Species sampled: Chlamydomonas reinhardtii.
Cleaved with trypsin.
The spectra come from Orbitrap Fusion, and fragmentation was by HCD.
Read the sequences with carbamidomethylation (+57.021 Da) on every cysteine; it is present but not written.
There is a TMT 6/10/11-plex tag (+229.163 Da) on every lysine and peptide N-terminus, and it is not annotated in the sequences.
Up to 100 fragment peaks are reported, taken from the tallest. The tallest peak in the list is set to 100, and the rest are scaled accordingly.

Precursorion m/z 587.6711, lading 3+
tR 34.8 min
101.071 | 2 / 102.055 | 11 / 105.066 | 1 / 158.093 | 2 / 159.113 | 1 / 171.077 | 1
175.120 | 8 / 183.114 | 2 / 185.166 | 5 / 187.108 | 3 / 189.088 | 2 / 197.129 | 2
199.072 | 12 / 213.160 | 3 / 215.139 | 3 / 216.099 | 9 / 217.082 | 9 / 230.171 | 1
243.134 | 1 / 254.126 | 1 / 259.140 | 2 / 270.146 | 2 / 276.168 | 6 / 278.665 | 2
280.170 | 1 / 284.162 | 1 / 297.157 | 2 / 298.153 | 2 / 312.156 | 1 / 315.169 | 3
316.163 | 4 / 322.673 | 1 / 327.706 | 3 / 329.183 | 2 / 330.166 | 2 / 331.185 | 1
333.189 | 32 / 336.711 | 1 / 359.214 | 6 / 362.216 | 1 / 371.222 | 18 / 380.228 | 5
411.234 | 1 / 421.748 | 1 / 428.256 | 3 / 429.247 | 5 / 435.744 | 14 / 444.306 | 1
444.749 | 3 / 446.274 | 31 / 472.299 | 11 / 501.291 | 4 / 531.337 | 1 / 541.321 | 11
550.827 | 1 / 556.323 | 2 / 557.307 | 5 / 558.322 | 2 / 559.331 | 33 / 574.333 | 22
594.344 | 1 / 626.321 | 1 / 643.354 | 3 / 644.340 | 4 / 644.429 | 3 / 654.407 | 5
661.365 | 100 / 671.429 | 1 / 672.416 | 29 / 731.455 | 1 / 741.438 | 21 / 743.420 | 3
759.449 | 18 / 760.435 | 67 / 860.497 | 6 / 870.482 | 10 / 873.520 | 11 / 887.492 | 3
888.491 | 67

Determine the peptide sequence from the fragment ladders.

Neutral mass 1759.991 Da (precursor m/z 587.6711, 3+).

Series: y; read from: C-terminus; start: water plus a proton (19.018):
y1 175.120: +156.102 = R
y2 276.168: +101.048 = T
y3 333.189: +57.021 = G
y4 446.274: +113.085 = L/I
y5 574.333: +128.059 = Q
y6 661.365: +87.032 = S
y7 760.435: +99.070 = V
y8 873.520: +113.085 = L/I
From the last y ion to the whole peptide (MH+): 887.48 = an unassigned stretch

Start at 1.007 (a proton) and follow the b series from the N-terminus:
b1 359.214: +358.207 = E with the terminal +229.16
b2 472.299: +113.085 = L/I
b3 559.331: +87.032 = S
b4 672.416: +113.085 = L/I
b5 759.449: +87.033 = S
b6 888.491: +129.042 = E

Answer: the peptide is ELSLSEIVSQIGTR, with calculated mass 1759.988 Da. Note that the steps do not separate L from I.

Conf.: very strong, 99%
Peaks accounted for:
mz,ion
101.071,immonium Q
102.055,immonium E
158.093,y1-NH3
159.113,int. VS-CO
175.120,y1
185.166,int. IV-CO
187.108,int. VS
189.088,int. SE-CO
199.072,int. SE-H2O
213.160,int. IV
215.139,int. EI-CO
216.099,int. SQ
217.082,int. SE
230.171,cleaved tag
243.134,int. EI
259.140,y2-NH3
276.168,y2
278.665,y5-H2O++
297.157,int. VSQ-H2O
312.156,int. LSE-H2O
315.169,int. VSQ
316.163,y3-NH3
322.673,y6-NH3++
329.183,int. SQI
330.166,int. LSE
331.185,y6++
333.189,y3
359.214,b1
429.247,y4-NH3
444.306,a2
446.274,y4
472.299,b2
531.337,a3
541.321,b3-H2O
556.323,y5-H2O
557.307,y5-NH3
559.331,b3
574.333,y5
643.354,y6-H2O
644.340,y6-NH3
654.407,b4-H2O
661.365,y6
672.416,b4
731.455,a5
741.438,b5-H2O
759.449,b5
760.435,y7
860.497,a6
870.482,b6-H2O
873.520,y8
888.491,b6